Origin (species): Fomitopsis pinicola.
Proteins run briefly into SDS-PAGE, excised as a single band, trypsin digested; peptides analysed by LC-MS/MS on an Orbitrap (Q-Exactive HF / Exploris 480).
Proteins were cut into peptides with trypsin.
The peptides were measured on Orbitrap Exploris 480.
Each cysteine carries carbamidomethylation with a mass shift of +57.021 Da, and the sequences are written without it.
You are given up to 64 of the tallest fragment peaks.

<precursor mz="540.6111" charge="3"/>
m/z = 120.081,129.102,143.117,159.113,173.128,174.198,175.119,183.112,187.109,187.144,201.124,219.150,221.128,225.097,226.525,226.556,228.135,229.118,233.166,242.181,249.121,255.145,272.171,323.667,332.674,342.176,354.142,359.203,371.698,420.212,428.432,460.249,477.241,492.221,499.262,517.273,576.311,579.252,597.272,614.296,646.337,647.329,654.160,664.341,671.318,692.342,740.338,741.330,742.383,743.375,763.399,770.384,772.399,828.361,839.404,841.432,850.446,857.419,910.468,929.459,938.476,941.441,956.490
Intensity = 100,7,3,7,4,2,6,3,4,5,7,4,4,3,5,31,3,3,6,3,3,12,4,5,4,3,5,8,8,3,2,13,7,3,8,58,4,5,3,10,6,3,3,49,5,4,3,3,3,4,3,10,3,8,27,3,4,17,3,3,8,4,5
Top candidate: FLSHEGVSVFGTSPR (very high)
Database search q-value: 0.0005
From protein: Acetoacetate-CoA ligase (DAEQUDRAFT_755635, A0A165SD11)
Order not shown by the fragments: F1-E5
Marked peaks: 120.081 immonium F, 517.273 y5, 664.341 y6, 839.404 b8-H2O, 857.419 b8, 460.249 y4, 255.145 y2-NH3, 770.384 b7, 614.296 b5, 499.262 y5-H2O, 938.476 b9-H2O, 359.203 y3, 159.113 internal VS-CO, 201.124 internal LS, 175.119 y1, 646.337 y6-H2O, 233.166 a2, 671.318 b6, 323.667 y6-H2O++, 956.490 b9, 354.142 internal SHE, 272.171 y2, 850.446 y8, 173.128 internal LS-CO, 332.674 y6++, 187.109 internal VS, 763.399 y7, 342.176 y3-NH3, 183.112 internal LS-H2O, 420.212 b8-H2O++, 225.097 internal SH